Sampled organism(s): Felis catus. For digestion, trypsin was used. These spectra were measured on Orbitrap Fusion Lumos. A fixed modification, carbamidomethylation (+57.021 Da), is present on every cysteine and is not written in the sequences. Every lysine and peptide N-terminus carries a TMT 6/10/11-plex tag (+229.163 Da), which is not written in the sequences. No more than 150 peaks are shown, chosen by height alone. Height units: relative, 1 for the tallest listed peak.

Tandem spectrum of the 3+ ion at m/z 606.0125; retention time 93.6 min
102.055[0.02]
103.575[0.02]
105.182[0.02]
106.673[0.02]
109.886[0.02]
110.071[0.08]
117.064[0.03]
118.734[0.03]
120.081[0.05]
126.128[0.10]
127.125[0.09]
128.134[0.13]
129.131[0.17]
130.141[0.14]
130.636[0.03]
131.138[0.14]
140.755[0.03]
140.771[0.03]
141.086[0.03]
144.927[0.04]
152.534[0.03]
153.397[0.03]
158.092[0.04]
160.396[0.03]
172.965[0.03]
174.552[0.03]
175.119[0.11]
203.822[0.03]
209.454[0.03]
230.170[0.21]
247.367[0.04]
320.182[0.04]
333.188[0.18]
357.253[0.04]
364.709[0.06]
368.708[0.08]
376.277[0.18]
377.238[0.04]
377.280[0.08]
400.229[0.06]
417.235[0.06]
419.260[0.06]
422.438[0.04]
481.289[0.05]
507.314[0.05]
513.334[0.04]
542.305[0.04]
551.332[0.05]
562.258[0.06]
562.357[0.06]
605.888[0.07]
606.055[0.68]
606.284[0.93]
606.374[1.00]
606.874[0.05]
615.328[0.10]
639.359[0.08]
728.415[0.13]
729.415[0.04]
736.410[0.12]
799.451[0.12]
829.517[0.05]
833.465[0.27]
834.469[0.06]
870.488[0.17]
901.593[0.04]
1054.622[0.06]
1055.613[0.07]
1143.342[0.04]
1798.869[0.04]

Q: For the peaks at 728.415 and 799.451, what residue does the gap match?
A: The residue mass of alanine (A) is 71.037, which matches the gap of 71.036.

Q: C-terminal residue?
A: Arginine, R.

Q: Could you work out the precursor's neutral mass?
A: With 1.00728 as the proton mass, (m/z − 1.00728) × 3 = 1815.016 Da.

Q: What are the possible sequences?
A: AQDALAALPPPAAPAGR
Confidence: very high, 99%

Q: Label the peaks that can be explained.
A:
- reporter, 126.128
- reporter, 127.125
- reporter, 128.134
- reporter, 129.131
- reporter, 130.141
- reporter, 131.138
- y(1)-NH3, 158.092
- y(1), 175.119
- cleaved tag, 230.170
- y(7)^2, 320.182
- y(8)^2, 368.708
- y(4), 400.229
- y(9)^2, 417.235
- y(6), 542.305
- b(4), 615.328
- y(7), 639.359
- b(5), 728.415
- b(5) isotope, 729.415
- y(8), 736.410
- b(6), 799.451
- y(9), 833.465
- y(9) isotope, 834.469
- b(7), 870.488